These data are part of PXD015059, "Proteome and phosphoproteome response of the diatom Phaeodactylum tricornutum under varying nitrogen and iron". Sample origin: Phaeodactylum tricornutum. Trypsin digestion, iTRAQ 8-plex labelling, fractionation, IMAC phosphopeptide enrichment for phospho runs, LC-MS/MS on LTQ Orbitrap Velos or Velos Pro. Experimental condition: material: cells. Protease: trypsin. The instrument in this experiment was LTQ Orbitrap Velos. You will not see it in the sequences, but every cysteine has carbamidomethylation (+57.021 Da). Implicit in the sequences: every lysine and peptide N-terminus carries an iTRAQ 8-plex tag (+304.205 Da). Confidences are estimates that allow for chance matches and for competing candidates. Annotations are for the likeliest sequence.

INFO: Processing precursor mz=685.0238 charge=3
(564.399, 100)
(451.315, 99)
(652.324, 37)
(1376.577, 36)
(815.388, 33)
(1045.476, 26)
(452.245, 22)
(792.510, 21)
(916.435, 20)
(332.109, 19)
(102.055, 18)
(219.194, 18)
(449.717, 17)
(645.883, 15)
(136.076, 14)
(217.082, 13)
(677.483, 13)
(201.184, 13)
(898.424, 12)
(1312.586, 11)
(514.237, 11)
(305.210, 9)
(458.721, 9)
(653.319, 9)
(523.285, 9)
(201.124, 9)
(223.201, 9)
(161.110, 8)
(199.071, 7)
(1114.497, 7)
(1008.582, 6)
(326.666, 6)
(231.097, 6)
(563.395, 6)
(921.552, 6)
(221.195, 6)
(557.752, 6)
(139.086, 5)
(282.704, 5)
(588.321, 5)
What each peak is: y2 564.399, y1 451.315, b3 652.324, b9 1376.577, b4 815.388, b6 1045.476, b1 452.245, y4 792.510, b5 916.435, internal SED 332.109, imm E 102.055, imm Y 136.076, internal Q[Deamidated]S 217.082, y3 677.483, b5-H2O 898.424, b9-CH4SO 1312.586, cleaved tag 305.210, b2 523.285, internal Q[Deamidated]S-H2O 199.071, b7-H2O 1114.497, y6 1008.582, internal TQ[Deamidated] 231.097, y5 921.552, y2++ 282.704
Candidates:
1. M[Oxidation]AEYTQ[Deamidated]SEDIIK (very strong)
Modifications: oxidation on M1 and deamidation on Q6 | Chemical formula: C75[13C]14H145N19[15N]2O31S | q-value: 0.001 | Protein's organism: Phaeodactylum tricornutum